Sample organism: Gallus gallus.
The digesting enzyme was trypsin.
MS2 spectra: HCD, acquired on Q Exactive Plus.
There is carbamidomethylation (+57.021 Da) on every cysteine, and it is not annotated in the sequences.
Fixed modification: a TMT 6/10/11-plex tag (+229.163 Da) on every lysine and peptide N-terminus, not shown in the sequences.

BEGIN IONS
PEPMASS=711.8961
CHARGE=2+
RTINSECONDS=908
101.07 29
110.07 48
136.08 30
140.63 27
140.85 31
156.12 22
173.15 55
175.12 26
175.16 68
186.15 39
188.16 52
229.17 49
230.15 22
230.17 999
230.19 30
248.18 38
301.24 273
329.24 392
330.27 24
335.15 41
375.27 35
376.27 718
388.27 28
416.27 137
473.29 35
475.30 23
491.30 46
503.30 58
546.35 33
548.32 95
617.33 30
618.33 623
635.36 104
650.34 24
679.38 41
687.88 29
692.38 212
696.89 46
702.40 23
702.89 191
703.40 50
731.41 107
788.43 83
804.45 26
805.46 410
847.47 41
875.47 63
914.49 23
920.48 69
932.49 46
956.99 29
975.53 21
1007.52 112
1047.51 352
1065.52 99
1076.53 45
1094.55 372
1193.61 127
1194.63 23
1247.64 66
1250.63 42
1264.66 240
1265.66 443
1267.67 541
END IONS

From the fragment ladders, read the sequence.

Precursor m/z = 711.8961, charge = 2+, neutral mass = 1421.778 Da.

The y ions, taken from the C-terminus, build up from water plus a proton (19.018):
y1 376.27: +357.25 = K(+229.16)
y2 491.30: +115.03 = D
y3 548.32: +57.02 = G
y4 635.36: +87.04 = S
y5 692.38: +57.02 = G
y6 805.46: +113.08 = L/I
y7 920.48: +115.02 = D
y8 1007.52: +87.04 = S
y9 1094.55: +87.03 = S
MH+ minus the last y ion: 328.23 = V with the terminal +229.16

b series, N-terminal end first, starting from the mass of a proton (1.007):
b1 329.24: +328.23 = V with the terminal +229.16
b2 416.27: +87.03 = S
b3 503.30: +87.03 = S
b4 618.33: +115.03 = D
b5 731.41: +113.08 = L/I
b6 788.43: +57.02 = G
b7 875.47: +87.04 = S
b8 932.49: +57.02 = G
b9 1047.51: +115.02 = D
Last b ion to MH+ minus water: 357.26 = K(+229.16)

We match the spectrum to VSSDLGSGDK, calculated mass 1421.777 Da. The masses do not tell L from I, so that choice is not read from the ladders.

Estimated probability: 0.99
Matched peaks: 376.27 y1, 491.30 y2, 548.32 y3, 635.36 y4, 692.38 y5, 805.46 y6, 920.48 y7, 1007.52 y8, 1094.55 y9, 329.24 b1, 416.27 b2, 503.30 b3, 618.33 b4, 731.41 b5, 788.43 b6, 875.47 b7, 932.49 b8, 1047.51 b9, 473.29 y2-H2O, 1076.53 y9-H2O, 301.24 a1, 388.27 a2, 475.30 a3, 847.47 a7, 702.89 precursor-H2O^2, 230.17 tag ion